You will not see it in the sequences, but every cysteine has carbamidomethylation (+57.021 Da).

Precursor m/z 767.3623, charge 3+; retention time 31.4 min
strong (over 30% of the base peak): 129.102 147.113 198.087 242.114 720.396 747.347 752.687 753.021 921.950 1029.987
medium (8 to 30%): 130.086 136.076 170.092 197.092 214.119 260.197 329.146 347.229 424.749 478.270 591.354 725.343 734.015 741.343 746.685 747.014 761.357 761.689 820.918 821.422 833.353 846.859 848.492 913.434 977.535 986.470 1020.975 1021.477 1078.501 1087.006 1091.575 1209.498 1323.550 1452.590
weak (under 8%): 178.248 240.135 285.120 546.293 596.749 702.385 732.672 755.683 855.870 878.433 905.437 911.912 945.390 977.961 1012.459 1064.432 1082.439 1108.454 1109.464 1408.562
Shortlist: {"[+26.0157]-TNSESDREYTNEKELMSLK": "75%"}
What each peak is: y1 at 147.113 | y2 at 260.197 | y3 at 347.229 | y4 at 478.270 | y5 at 591.354 | y6 at 720.396 | y7 at 848.492 | y7(2+) at 424.749 | y8 at 977.535 | y9 at 1091.575 | y9(2+) at 546.293 | y13(2+) at 820.918 | y14(2+) at 878.433 | y15(2+) at 921.950 | y16(2+) at 986.470 | y17(2+) at 1029.987 | y18(2+) at 1087.006 | b2 at 242.114 | b3 at 329.146 | b8 at 945.390 | b9 at 1108.454 | b10 at 1209.498 | b11 at 1323.550 | b12 at 1452.590 | b15(2+) at 911.912 | y1-H2O at 129.102 | y1-NH3 at 130.086 | y6-H2O at 702.385 | y15-NH3(2+) at 913.434 | y16-NH3(2+) at 977.961 | y17-H2O(2+) at 1020.975 | y17-NH3(2+) at 1021.477 | y18-NH3(2+) at 1078.501 | b14-NH3(2+) at 846.859 | a2 at 214.119 | precursor-H2O(3+) at 761.357 | precursor-NH3(3+) at 761.689 | immonium Y at 136.076 | y13(2+) M+1 at 821.422 | b9 M+1 at 1109.464

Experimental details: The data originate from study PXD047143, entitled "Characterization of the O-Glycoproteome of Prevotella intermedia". This one is from Prevotella intermedia ATCC 25611 = DSM 20706. Conditions of this sample: strain: ATCC 25611. Digested with trypsin. The instrument in this experiment was Orbitrap Fusion Lumos.